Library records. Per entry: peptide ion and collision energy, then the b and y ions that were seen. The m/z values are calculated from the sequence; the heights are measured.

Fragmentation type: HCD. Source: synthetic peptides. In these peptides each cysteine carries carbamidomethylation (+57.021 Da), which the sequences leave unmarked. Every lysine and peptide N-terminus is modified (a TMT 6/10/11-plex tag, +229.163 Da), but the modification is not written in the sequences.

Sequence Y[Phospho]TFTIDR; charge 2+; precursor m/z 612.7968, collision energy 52
(175.12 100) <y1>;(473.20 34) <b1>;(574.25 27) <b2>;(290.15 9) <y2>
(721.32 7) <b3>;(403.23 5) <y3>;(504.28 4) <y4>;(651.35 1) <y5>
(752.39 1) <y6>

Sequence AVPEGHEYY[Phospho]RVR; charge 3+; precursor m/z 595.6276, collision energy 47
(400.28 100) <b2>;(301.21 83) <b1>;(175.12 28) <y1>;(683.39 18) <b5>
(626.37 14) <b4>;(274.19 8) <y2>;(410.73 5) <b6++>;(475.25 4) <b7++>
(418.69 3) <y5++>;(836.38 3) <y5>;(497.33 2) <b3>;(580.26 2) <y8++>
(673.32 2) <y4>;(551.75 1) <y7++>;(693.30 1) <y10++>;(965.42 1) <y6>

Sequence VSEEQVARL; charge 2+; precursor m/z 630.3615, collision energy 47
(674.36 100) <b4>;(545.31 79) <b3>;(802.41 75) <b5>;(329.24 49) <b1>
(416.27 28) <b2>;(586.37 26) <y5>;(931.48 17) <y8>;(715.41 16) <y6>
(288.20 14) <y2>;(901.48 11) <b6>;(359.24 9) <y3>;(458.31 7) <y4>
(132.10 6) <y1>;(844.45 5) <y7>;(564.81 4) <b8++>

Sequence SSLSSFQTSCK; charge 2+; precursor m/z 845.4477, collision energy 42
(404.23 100) <b2>;(317.20 58) <b1>;(604.35 54) <b4>;(517.32 47) <b3>
(691.38 46) <b5>;(623.34 43) <y3>;(376.28 42) <y1>;(536.31 40) <y2>
(724.39 33) <y4>;(966.51 24) <b7>;(838.45 23) <b6>;(852.44 13) <y5>
(999.51 9) <y6>;(1086.55 8) <y7>;(1067.56 6) <b8>;(1173.58 6) <y8>
(1286.66 3) <y9>